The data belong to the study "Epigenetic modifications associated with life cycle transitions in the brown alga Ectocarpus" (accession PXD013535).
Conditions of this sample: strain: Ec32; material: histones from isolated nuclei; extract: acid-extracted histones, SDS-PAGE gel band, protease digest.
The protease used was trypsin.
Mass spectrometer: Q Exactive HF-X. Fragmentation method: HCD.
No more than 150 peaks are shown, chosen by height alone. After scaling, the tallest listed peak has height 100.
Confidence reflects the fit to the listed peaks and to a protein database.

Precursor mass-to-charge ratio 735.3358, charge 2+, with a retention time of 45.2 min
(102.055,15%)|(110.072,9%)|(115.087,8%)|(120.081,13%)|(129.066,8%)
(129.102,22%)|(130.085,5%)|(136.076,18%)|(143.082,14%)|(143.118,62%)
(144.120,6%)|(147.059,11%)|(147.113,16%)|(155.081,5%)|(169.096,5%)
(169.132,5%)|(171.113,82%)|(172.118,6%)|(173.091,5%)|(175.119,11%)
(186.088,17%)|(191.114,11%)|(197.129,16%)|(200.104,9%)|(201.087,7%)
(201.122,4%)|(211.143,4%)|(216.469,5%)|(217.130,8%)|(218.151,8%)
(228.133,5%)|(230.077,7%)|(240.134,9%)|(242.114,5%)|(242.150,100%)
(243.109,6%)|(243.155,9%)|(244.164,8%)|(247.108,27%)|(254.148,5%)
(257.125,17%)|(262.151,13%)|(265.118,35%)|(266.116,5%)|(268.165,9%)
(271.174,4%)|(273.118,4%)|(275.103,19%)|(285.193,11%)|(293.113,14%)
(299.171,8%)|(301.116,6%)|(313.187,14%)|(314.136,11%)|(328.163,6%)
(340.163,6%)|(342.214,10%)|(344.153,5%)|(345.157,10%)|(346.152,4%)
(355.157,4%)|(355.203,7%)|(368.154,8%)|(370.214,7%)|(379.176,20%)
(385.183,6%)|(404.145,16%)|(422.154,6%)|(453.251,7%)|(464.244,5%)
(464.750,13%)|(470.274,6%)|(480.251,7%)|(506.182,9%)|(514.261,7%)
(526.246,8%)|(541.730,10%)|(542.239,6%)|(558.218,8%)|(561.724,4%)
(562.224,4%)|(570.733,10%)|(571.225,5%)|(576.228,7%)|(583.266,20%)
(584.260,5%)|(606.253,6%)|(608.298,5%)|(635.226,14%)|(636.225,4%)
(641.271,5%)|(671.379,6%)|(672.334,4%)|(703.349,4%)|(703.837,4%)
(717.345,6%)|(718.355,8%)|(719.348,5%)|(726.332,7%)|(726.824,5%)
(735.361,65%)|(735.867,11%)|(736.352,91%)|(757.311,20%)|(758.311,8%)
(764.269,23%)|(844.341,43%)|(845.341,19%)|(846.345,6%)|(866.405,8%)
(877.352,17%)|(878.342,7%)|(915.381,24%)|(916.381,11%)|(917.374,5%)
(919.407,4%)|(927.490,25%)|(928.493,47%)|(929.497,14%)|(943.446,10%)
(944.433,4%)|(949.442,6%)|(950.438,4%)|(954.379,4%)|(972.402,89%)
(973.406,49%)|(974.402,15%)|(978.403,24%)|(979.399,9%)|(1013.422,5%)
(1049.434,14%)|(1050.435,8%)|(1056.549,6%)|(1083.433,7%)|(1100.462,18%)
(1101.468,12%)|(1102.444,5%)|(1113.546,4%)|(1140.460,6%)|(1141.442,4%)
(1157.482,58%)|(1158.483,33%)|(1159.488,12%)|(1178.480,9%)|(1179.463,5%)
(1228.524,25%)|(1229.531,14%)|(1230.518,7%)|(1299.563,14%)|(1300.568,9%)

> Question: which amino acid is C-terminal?
Arginine, symbol R.

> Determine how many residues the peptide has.
Peptide length = 15 residues.

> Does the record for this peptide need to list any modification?
Yes. Modification(s): propionamide on C10 and oxidation on M14.

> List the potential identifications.
GIAAGQGASC[Propionamide]GFGM[Oxidation]R - good, 90%

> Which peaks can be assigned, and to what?
242.15 is b3 | 972.40 is y9 | 171.11 is b2 | 143.12 is a2 | 1157.48 is y11 | 973.41 is y9 isotope | 844.34 is y7 | 1158.48 is y11 isotope | 1228.52 is y12 | 915.38 is y8 | 379.18 is y3 | 583.27 is y5 | 757.31 is y6 | 845.34 is y7 isotope | 1100.46 is y10 | 186.09 is internal GQ | 257.13 is internal AGQ | 974.40 is y9 2nd isotope | 1299.56 is y13 | 1229.53 is y12 isotope | 143.08 is internal AA | 313.19 is b4 | 120.08 is F immonium | 1159.49 is y11 2nd isotope | 1101.47 is y10 isotope | 175.12 is y1 | 285.19 is a4 | 916.38 is y8 isotope | 541.73 is y10-H2O++ | 570.73 is y11-NH3++ | 243.16 is b3 isotope | 1300.57 is y13 isotope | 200.10 is internal AAG | 129.07 is internal AG | 526.25 is y4 | 758.31 is y6 isotope | 115.09 is internal AA-CO | 726.33 is parent-H2O++ | 1083.43 is y10-NH3 | 846.35 is y7 2nd isotope | 243.11 is internal GQG | 172.12 is b2 isotope | 328.16 is internal AAGQ | 1140.46 is y11-NH3 | 606.25 is y12-NH3++ | 144.12 is a2 isotope | 726.82 is parent-NH3++ | 641.27 is y13-H2O++ | 944.43 is b11

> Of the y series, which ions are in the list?
y1, y3, y4, y5, y6, y7, y8, y9, y10, y11, y12 and y13.

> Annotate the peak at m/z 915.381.
The identity of the m/z 915.381 peak is y8: the last 8 residues (ASCGFGMR), charge 1+.

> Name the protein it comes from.
Chloroplast 50S ribosomal protein L15 (PRP, D7FKW4), residues 86 to 100.